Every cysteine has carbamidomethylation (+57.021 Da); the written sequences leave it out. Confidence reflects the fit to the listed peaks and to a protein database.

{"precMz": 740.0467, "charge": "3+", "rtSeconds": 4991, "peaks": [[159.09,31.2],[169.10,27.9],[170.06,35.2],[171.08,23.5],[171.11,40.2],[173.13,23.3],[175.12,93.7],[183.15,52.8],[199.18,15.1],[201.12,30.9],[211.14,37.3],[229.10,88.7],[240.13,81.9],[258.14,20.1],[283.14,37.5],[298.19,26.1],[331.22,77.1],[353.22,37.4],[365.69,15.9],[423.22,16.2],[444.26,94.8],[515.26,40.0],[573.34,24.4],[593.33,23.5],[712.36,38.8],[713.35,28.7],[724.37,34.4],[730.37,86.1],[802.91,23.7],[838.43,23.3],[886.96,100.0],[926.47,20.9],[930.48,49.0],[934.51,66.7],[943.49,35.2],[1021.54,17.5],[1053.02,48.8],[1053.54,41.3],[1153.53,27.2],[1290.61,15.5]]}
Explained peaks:
886.96: b17²⁺
175.12: y1
730.37: y5
240.13: b3-H2O
331.22: y2
930.48: y16²⁺
1053.02: y19²⁺
171.11: b2
515.26: y8²⁺
712.36: y5-H2O
353.22: internal PAAL
713.35: y5-NH3
169.10: internal PA
802.91: y13²⁺
838.43: y14²⁺
258.14: b3
365.69: y5²⁺
1290.61: y10-NH3
Best hit: IGSTSPAALLYDALDHFDRR - 0.99
Modifications: none; Theoretical neutral mass: 2217.1178 Da; Cleavages seen: 11 of 19; Stretches of unproven order: S5-P6, A8-D12, A13-D15, H16-F17

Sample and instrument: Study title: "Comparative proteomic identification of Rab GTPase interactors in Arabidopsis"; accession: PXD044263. The sample was sourced from Arabidopsis thaliana. Conditions of this sample: strain: Col-0; material: roots; treatment: naphthyl acetic acid; dose: 5 µM; time: 3 days after treatment (17 days growth); medium: 0.3x Murashige and Skoog, 1% sucrose, liquid; extract: anti-GFP co-immunoprecipitation of crosslinked microsomes. Peptides were produced with trypsin as the protease. Spectra were acquired on Q Exactive.